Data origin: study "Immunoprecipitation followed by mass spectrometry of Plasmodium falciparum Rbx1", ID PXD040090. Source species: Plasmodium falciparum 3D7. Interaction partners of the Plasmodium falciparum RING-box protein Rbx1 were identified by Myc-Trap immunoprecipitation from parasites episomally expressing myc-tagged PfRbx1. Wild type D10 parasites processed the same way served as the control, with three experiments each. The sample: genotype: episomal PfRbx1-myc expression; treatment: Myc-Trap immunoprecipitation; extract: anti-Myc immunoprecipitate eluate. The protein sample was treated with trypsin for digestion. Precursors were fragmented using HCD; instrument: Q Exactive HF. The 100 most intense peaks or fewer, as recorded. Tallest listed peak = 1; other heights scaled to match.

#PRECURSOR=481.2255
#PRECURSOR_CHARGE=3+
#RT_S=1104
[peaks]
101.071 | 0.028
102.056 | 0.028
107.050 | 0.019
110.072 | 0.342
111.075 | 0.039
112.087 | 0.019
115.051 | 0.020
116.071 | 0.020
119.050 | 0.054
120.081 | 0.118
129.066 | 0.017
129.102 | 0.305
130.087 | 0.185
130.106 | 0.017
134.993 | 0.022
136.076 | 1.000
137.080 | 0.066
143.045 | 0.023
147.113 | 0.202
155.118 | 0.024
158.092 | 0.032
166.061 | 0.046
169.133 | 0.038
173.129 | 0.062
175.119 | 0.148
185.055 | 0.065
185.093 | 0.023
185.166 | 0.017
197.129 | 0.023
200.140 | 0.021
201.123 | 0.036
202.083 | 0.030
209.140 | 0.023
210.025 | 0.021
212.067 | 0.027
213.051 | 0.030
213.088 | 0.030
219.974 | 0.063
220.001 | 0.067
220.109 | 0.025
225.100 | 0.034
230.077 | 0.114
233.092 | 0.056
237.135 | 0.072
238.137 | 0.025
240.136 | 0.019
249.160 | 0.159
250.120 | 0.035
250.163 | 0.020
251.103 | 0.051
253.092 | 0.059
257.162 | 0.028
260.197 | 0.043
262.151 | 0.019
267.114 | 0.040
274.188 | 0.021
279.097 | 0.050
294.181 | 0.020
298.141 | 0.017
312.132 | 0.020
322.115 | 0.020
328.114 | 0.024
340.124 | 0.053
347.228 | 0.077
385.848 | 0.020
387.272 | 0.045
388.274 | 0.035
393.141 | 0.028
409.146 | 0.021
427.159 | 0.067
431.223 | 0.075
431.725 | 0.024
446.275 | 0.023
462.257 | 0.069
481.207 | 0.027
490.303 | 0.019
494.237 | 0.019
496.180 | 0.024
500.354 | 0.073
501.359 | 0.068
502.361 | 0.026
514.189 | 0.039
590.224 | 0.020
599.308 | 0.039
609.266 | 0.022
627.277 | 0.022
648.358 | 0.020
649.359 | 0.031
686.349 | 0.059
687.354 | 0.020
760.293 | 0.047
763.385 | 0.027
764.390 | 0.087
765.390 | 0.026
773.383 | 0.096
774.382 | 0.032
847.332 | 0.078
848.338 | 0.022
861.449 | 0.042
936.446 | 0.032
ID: LYDNYSSHDSLK
Confidence: confident, 99%
Formula: C63H92N16O23
Calculated monoisotopic mass: 1440.6521 Da
Error: +1.8 ppm
Matched intensity: 59%
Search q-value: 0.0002
Taxon: Plasmodium falciparum
Order not shown by the fragments: L1-N4, S7-H8
Interpreted peaks: 110.072 -> immonium H | 111.075 -> immonium H+i | 129.102 -> y1-H2O | 130.087 -> y1-NH3 | 130.106 -> y1-H2O+i | 136.076 -> immonium Y | 137.080 -> immonium Y+i | 147.113 -> y1 | 173.129 -> internal SL-CO | 201.123 -> internal SL | 202.083 -> internal DN-CO | 225.100 -> internal SH | 230.077 -> internal DN | 233.092 -> internal YS-H2O | 249.160 -> a2 | 250.163 -> a2+i | 251.103 -> internal YS | 253.092 -> internal HD | 260.197 -> y2 | 279.097 -> internal YD | 312.132 -> internal SSH | 322.115 -> internal SHD-H2O | 340.124 -> internal SHD | 347.228 -> y3 | 393.141 -> internal YDN | 427.159 -> internal SSHD | 462.257 -> y4 | 686.349 -> y6 | 687.354 -> y6+i | 773.383 -> y7 | 774.382 -> y7+i | 936.446 -> y8